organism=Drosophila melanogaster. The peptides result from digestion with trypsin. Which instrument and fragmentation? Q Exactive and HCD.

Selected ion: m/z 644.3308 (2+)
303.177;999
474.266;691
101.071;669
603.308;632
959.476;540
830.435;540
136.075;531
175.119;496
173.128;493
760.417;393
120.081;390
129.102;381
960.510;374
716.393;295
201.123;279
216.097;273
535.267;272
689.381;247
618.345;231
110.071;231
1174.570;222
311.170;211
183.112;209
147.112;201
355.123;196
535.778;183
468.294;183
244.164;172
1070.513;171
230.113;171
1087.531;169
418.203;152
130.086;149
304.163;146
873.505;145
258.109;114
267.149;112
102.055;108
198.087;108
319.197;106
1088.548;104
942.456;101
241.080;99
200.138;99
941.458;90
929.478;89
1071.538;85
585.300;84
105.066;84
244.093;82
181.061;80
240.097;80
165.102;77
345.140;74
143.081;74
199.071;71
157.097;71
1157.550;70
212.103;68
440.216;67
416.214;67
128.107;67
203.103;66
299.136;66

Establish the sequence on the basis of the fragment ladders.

The precursor m/z of 644.3308 at charge 2+ translates to a neutral mass of 1286.647 Da.

In the y series, reading runs from the C-terminus and begins at water plus a proton (19.018):
y1 175.119: +156.101 = R
y2 304.163: +129.044 = E
y4 474.266: +170.103 = a gap that may be A + V, or G + L/I (this step gives no order)
y5 603.308: +129.042 = E
y6 716.393: +113.085 = L/I
y7 830.435: +114.042 = N
y8 959.476: +129.041 = E
y9 1087.531: +128.055 = Q
y10 1174.570: +87.039 = S
MH+ minus the last y ion: 113.08 = L/I

Reading, N- to C-terminus: LSQENLE(170.103 Da)ER (unresolved stretches are given as masses). Any L could be I.

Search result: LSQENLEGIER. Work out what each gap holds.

170.103: GI, 170.106 by calculation
The whole peptide comes to 1286.647 Da, against 1286.647 measured.

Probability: 99%
Peak labels:
474.266: y4
101.071: Imm-Q
603.308: y5
959.476: y8
830.435: y7
175.119: y1
173.128: a2
716.393: y6
201.123: b2
216.097: int SQ
535.267: y9-H2O++
1174.570: y10
311.170: b3-H2O
183.112: b2-H2O
1070.513: y9-NH3
230.113: int QE-CO
1087.531: y9
304.163: y2
258.109: int QE
102.055: Imm-E
198.087: int SQ-H2O
942.456: y8-NH3
941.458: y8-H2O
585.300: y5-H2O
244.093: int EN
240.097: int QE-H2O
345.140: int SQE
1157.550: y10-NH3
440.216: b4-H2O